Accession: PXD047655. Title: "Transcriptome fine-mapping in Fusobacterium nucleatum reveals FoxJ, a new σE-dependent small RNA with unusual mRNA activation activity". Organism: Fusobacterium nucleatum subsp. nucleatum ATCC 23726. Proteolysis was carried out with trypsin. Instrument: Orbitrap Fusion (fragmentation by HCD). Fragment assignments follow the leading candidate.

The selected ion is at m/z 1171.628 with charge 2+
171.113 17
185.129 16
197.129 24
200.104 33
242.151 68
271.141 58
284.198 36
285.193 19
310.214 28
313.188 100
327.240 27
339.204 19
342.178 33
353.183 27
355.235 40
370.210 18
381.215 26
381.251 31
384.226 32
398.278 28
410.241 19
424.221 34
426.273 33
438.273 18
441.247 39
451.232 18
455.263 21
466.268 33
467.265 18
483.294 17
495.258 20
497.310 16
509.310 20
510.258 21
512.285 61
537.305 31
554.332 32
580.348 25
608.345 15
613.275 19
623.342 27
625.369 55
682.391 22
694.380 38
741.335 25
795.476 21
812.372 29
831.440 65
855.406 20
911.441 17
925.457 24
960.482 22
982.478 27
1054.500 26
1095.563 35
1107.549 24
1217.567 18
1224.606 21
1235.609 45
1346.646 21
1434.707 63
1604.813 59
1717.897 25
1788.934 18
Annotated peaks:
| m/z | ion |
|---|---|
| 313.188 | internal-QAL |
| 242.151 | internal-GIA |
| 831.440 | y(7) |
| 1434.707 | y(13) |
| 1604.813 | y(15) |
| 271.141 | internal-AAQ |
| 625.369 | b(7) |
| 1235.609 | y(11) |
| 355.235 | b(4) |
| 694.380 | y(6) |
| 284.198 | b(3) |
| 342.178 | internal-AAQA |
| 426.273 | b(5) |
| 554.332 | b(6) |
| 384.226 | internal-IAAQ |
| 537.305 | b(6)-NH3 |
| 398.278 | a(5) |
| 327.240 | a(4) |
| 623.342 | y(5) |
| 381.215 | y(3) |
| 1717.897 | y(16) |
| 1107.549 | y(9) |
| 960.482 | y(8) |
| 1346.646 | y(12)-NH3 |
| 795.476 | b(9) |
| 510.258 | y(4) |
| 451.232 | internal-EHAL |
| 1788.934 | y(17) |
| 370.210 | internal-QALG |
| 171.113 | b(2) |
| 608.345 | b(7)-NH3 |
Candidate: IGIAAQALGIAQGAFEHALEYAK
Confidence: very strong
Modifications: none; Theoretical neutral mass: 2341.2430 Da; Matched intensity: 58%; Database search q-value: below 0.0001; Organism: Fusobacterium nucleatum; Measured neutral mass: 2341.241 Da